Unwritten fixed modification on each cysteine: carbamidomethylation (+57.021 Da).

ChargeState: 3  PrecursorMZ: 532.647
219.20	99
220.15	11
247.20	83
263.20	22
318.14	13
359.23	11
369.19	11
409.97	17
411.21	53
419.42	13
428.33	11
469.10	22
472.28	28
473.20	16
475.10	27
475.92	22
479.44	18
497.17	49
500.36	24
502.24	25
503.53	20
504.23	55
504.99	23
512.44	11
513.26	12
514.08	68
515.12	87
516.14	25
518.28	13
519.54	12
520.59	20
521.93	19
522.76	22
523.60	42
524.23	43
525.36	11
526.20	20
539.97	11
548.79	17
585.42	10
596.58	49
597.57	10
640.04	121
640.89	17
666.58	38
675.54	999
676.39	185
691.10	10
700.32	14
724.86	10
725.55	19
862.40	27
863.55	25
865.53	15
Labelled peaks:
m/z 472.28: y4
m/z 469.10: y8++
m/z 504.23: y9++
m/z 596.58: y11++
m/z 640.04: y12++
m/z 675.54: y13++
m/z 247.20: b2
m/z 500.36: b5-H2O
m/z 219.20: a2
Best candidate: FVASIAAVHDIILAR (firm)
Calculated mass: 1594.9195 Da
Intensity explained: 56%
Backbone bonds with an ion: 6 of 14
From protein: Lipoxygenase (KP509_07G087700, A0A8T2UK21)
Location: 770-784
Precursor neutral mass: 1594.919 Da
Residues the ladder does not order: F1-V2, I5-A6, V8-I11, I12-R15

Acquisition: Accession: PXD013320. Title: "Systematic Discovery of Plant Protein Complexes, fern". The biological source of the sample is Ceratopteris richardii. The sample: run type: fraction series; material: frond extract; extract: native extract, size exclusion chromatography. Digest: trypsin. Acquisition instrument: Orbitrap Fusion. MS2 resolution: low (0.5 m/z tolerance).